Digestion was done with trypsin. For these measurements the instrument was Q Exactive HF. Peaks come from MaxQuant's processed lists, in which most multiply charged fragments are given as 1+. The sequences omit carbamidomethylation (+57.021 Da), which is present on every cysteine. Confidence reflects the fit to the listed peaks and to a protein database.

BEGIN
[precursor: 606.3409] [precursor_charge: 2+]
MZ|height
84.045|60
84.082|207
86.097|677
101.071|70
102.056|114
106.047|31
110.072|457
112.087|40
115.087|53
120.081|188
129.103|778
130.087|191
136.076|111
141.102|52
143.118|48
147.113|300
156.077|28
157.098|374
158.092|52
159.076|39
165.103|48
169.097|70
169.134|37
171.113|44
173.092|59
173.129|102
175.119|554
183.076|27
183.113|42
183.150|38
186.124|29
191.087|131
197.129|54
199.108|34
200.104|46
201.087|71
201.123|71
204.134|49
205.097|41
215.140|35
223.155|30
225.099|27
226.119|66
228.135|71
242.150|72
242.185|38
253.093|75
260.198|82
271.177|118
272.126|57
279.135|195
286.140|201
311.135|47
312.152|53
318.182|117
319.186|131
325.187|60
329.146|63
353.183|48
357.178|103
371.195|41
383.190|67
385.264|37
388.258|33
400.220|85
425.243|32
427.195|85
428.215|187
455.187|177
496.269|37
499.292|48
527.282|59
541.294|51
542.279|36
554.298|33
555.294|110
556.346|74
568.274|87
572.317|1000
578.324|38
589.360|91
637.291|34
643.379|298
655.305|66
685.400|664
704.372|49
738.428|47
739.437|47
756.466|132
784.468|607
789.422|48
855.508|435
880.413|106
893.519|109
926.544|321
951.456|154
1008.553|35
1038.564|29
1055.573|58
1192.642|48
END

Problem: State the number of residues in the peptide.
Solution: 12 residues in total.

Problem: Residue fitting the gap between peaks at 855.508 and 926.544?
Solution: A difference of 71.036 is observed; it matches alanine (A), residue mass 71.037.

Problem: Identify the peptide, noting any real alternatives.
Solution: GVEAAVLPTAQR (near certain, 99%)

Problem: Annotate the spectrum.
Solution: 572.317 (y5), 129.103 (a2), 86.097 (immonium L/I), 685.400 (y6), 784.468 (y7), 175.119 (y1), 855.508 (y8), 157.098 (b2), 926.544 (y9), 286.140 (b3), 428.215 (b5), 102.056 (immonium E), 555.294 (y5-NH3), 357.178 (b4), 400.220 (a5), 242.150 (int(AAV)), 201.087 (int(EA)), 101.071 (immonium Q), 84.045 (immonium E-H2O), 527.282 (b6), 173.092 (int(TA)), 272.126 (int(EAA)), 158.092 (y1-NH3), 143.118 (int(AV-CO)), 499.292 (a6), 200.104 (int(AQ)), 171.113 (int(AV)), 371.195 (int(VEAA)), 112.087 (immonium R-NH3), 199.108 (int(PT)), 1038.564 (y10-NH3), 183.076 (int(EA-H2O))

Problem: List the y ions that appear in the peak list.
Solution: y1, y5, y6, y7, y8 and y9.

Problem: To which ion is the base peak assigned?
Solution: It is y5 at m/z 572.317: the last 5 residues (PTAQR), charge 1+.